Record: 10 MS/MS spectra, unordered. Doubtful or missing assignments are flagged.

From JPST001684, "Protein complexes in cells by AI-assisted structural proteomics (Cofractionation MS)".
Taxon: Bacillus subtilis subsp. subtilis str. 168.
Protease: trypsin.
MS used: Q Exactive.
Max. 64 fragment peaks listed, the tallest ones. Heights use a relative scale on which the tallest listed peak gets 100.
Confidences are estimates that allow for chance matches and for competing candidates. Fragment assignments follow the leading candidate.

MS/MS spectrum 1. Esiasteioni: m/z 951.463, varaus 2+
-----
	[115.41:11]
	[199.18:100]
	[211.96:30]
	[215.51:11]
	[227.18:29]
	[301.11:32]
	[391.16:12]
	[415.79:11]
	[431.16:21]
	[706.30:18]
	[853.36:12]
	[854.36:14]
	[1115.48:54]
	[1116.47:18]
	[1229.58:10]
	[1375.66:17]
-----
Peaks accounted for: no assignments
First choice: no reliable match

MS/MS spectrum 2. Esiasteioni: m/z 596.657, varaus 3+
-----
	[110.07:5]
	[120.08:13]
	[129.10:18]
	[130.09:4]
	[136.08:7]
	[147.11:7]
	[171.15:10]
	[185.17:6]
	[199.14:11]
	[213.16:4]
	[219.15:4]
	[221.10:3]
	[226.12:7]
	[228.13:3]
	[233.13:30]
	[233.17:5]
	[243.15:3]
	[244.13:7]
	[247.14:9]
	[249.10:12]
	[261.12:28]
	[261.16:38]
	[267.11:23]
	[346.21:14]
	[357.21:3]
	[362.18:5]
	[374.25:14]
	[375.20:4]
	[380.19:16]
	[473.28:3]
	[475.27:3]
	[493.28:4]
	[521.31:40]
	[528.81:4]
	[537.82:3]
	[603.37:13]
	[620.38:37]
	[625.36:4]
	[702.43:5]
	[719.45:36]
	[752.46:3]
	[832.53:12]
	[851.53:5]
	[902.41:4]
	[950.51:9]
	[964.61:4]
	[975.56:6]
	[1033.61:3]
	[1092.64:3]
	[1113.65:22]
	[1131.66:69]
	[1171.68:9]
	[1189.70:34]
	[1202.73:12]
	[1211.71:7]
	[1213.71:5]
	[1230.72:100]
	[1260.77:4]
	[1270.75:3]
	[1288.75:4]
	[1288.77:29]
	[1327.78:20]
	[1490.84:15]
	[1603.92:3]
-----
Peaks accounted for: y(5) = 603.37; y(6) +V = 702.43; b(8) = 902.41
First choice: ATKEDEIDLAVGIMLR[+14.0157] [35%]

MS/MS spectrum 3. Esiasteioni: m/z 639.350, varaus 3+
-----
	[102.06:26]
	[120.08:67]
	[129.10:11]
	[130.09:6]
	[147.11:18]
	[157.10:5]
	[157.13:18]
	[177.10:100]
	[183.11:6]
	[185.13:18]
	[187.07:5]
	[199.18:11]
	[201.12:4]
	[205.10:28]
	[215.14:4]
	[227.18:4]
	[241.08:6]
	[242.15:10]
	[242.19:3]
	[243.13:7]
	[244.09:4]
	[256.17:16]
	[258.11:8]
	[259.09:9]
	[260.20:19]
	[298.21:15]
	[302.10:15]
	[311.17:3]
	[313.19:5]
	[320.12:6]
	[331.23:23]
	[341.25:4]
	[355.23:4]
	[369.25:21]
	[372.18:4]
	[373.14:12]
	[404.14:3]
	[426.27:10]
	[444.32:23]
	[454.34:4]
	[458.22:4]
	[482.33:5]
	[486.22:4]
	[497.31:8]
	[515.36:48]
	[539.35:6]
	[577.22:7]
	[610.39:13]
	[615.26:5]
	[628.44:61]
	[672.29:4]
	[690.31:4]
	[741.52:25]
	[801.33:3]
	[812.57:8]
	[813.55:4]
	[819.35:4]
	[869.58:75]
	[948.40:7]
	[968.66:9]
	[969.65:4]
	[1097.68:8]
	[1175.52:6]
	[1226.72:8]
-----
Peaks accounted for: no assignments
First choice: not identified

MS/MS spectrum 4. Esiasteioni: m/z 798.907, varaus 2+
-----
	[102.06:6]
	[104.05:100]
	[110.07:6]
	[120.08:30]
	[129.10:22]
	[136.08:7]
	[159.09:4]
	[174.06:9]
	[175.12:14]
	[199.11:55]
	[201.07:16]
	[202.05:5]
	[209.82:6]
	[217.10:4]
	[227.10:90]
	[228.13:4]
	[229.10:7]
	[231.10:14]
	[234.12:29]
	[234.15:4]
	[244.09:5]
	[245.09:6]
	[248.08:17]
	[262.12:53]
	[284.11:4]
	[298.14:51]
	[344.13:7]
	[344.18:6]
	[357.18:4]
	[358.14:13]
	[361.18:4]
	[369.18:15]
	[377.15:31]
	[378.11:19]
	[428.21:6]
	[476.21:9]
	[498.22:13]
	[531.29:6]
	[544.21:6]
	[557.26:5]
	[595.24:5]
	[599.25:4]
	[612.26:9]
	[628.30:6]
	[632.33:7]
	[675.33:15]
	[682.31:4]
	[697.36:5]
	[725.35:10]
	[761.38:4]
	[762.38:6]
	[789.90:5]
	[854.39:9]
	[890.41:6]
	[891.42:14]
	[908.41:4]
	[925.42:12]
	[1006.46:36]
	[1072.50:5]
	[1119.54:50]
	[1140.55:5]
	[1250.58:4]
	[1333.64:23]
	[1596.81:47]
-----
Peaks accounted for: no assignments
First choice: unknown

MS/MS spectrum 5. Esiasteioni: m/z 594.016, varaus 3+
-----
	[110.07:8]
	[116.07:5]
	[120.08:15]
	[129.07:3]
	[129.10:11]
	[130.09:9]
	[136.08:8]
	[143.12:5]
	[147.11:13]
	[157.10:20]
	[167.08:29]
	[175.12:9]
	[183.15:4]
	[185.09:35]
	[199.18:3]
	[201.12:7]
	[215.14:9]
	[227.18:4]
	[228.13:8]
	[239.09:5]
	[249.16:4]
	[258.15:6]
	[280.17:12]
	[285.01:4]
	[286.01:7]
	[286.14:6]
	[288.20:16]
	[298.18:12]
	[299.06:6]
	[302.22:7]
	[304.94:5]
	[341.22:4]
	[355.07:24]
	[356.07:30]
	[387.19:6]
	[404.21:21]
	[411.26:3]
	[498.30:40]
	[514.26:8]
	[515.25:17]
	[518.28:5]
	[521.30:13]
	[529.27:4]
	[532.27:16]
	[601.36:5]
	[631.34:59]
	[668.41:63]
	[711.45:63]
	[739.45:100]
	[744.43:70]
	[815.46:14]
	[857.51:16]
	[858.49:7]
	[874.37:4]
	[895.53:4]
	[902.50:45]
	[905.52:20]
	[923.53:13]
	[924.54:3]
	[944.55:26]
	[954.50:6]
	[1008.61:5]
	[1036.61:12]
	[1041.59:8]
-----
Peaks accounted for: y(1) +K = 147.11; y(3) +NE[+14.0157] = 404.21; y(4) +Q = 532.27; y(5) +V = 631.34; y(6) +I = 744.43; y(7) +I = 857.51; y(8) +S = 944.55; y(9) +P = 1041.59; y(9)++ = 521.30; b(4) = 498.30; b(6) +LG = 668.41; b(7) +A = 739.45; b(9) +PS = 923.53; b(10) +I = 1036.61; y(1)-H2O = 129.10; y(1)-NH3 = 130.09; y(3)-NH3 = 387.19; y(4)-H2O = 514.26; y(4)-NH3 = 515.25; b(9)-H2O = 905.52; a(7) = 711.45; a(10) = 1008.61; internal GA = 129.07; internal PS-CO = 157.10; internal PS-H2O = 167.08; internal PS = 185.09; internal LL-CO = 199.18; internal SI = 201.12; internal LL = 227.18; internal VQ = 228.13; internal PSI-H2O = 280.17; internal DLG = 286.14; internal PSI = 298.18; internal IVQ = 341.22; internal PSII = 411.26
First choice: RLLDLGAPSIIVQNE[+14.0157]K [70%]

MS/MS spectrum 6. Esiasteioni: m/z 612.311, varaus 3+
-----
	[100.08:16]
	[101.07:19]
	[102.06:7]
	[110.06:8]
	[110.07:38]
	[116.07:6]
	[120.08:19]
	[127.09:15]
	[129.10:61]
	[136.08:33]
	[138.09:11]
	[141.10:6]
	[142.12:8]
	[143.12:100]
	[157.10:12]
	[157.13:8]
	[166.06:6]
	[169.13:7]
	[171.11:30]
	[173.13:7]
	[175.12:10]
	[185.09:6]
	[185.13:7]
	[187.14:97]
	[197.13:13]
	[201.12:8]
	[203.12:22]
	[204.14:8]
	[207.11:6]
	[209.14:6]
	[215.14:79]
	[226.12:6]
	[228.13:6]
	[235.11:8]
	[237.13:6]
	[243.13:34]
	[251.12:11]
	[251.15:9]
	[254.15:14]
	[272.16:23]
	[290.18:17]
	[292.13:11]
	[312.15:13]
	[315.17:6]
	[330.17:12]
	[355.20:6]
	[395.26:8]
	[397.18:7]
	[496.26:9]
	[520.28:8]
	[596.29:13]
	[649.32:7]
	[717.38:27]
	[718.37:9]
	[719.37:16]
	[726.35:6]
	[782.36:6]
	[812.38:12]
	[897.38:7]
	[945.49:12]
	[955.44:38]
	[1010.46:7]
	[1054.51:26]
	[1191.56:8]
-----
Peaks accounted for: y(1) +R = 175.12; y(4) +TE[+14.0157]T = 520.28; y(5) +E = 649.32; y(6) +Y = 812.38; y(7) +E[+14.0157] = 955.44; y(8) +V = 1054.51; y(9) +H = 1191.56; y(9)++ = 596.29; b(2) +GI = 171.11; b(3) +T = 272.16; b(3)-H2O = 254.15; a(2) = 143.12; internal STAH = 397.18; Imm-E = 102.06; Imm-H = 110.07; Imm-Y = 136.08
First choice: GITISTAHVE[+14.0157]YETE[+14.0157]TR [80%]; GITISTAHVE[+14.0157]YETETR[+14.0157] [5%]
The peaks do not settle the modification site.
Protein's organism: Bacillus subtilis

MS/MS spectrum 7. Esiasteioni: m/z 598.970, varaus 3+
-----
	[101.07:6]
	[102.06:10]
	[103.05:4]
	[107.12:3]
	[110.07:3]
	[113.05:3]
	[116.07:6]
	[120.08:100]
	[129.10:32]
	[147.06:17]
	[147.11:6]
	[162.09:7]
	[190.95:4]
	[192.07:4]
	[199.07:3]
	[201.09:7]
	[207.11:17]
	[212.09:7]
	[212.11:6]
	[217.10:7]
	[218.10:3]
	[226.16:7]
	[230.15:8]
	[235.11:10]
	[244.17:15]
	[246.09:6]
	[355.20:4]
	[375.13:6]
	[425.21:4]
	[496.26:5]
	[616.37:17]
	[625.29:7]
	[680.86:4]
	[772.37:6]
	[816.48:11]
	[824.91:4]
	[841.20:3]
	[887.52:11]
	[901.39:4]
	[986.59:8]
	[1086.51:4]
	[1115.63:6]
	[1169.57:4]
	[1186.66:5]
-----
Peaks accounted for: y(1) +K = 147.11; y(2) +P = 244.17; y(5) +E[+14.0157]TK = 616.37; y(7) +TV = 816.48; y(8) +A = 887.52; y(9) +V = 986.59; y(10) +E = 1115.63; y(11) +A = 1186.66; y(12)++ +C[+71.0371] = 680.86; b(2) +FS = 235.11; b(15)++ = 824.91; y(1)-H2O = 129.10; y(2)-H2O = 226.16; b(2)-H2O = 217.10; a(2) = 207.11; internal EA = 201.09; internal AC[+71.0371]-CO = 218.10; internal TK = 230.15; internal AC[+71.0371] = 246.09; internal EAC[+71.0371] = 375.13; Imm-E = 102.06; Imm-F = 120.08
First choice: FSEAC[+71.0371]AEVATVE[+14.0157]TKPK [35%]

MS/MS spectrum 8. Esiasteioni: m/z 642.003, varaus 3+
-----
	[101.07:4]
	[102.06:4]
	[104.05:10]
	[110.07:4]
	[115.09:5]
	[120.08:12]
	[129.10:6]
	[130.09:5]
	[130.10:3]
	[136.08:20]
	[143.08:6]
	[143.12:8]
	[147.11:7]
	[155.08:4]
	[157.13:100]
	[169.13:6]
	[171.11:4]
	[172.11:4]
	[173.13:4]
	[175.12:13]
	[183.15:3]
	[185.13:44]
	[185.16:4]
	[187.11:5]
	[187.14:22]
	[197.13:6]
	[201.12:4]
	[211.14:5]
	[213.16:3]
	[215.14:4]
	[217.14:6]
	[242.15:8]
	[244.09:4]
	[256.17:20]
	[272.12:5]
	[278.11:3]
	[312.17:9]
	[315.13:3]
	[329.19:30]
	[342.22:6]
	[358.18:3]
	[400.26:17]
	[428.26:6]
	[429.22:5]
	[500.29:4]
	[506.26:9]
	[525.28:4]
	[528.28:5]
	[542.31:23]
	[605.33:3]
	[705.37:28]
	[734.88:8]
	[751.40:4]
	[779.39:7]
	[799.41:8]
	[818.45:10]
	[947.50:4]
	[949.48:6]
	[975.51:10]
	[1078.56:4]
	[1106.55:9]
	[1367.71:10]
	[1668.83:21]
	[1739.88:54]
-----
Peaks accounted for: no assignments
First choice: no confident match

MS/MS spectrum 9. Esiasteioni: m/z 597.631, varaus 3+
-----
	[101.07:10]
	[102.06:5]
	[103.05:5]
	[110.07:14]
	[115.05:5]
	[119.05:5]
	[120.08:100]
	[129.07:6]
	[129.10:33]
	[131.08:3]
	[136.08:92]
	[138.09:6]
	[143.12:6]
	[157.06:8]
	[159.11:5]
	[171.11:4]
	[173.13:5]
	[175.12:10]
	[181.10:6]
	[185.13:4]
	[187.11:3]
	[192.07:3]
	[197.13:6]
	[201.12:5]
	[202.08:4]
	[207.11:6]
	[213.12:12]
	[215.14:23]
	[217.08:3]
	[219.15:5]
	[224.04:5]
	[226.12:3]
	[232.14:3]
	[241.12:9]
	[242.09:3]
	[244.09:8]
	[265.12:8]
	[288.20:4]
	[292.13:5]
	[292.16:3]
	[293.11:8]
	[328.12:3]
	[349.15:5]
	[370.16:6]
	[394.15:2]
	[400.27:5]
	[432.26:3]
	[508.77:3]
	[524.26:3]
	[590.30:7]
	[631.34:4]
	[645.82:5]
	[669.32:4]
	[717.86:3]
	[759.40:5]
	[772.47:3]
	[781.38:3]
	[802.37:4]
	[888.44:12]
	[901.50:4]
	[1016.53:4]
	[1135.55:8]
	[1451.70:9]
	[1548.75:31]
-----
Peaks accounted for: y(1) +R = 175.12; y(2) +L = 288.20; y(5) +AE[+14.0157]E = 631.34; y(6) +Q = 759.40; y(7) +E = 888.44; y(8) +K = 1016.53; y(8)++ = 508.77; y(9)++ +Y = 590.30; y(11) +E[+14.0157]E = 1451.70; y(12) +P = 1548.75; y(10)-H2O++ = 645.82; a(1) = 102.06; a(2) = 215.14; internal PE[+14.0157]E = 370.16; Imm-Q = 101.07; Imm-Y = 136.08
First choice: EIPE[+14.0157]EYKEQAE[+14.0157]ELR [20%]; EIPE[+14.0157]EYKEQAEE[+14.0157]LR [20%]; EIPEE[+14.0157]YKEQAE[+14.0157]ELR [20%]; EIPEE[+14.0157]YKEQAEE[+14.0157]LR [20%]
The peaks do not settle the modification site.
Protein's organism: Bacillus subtilis

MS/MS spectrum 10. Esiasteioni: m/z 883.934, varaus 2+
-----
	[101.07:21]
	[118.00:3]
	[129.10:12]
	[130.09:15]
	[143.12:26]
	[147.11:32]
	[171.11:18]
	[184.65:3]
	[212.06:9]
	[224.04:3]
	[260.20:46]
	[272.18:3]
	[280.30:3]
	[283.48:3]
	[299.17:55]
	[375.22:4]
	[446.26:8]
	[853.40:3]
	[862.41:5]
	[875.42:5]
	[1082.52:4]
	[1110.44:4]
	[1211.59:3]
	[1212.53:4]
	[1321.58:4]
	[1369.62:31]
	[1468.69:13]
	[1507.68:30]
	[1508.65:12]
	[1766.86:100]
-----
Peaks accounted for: y(1) +K = 147.11; y(2) +I = 260.20; y(3) +D = 375.22; y(4) +A = 446.26; y(10) = 1082.52; y(13) +GTE = 1369.62; y(14) +V = 1468.69; b(2) +GI = 171.11; b(3) +Q = 299.17; b(15) = 1507.68; y(1)-H2O = 129.10; y(1)-NH3 = 130.09; a(2) = 143.12; parent-NH3++ = 875.42; parent = 1766.86; Imm-Q = 101.07
First choice: GIQVGTEIMSGPEADIK + a sodium ion in place of a proton (+21.982 Da) (site open) [90%]
Protein's organism: Bacillus subtilis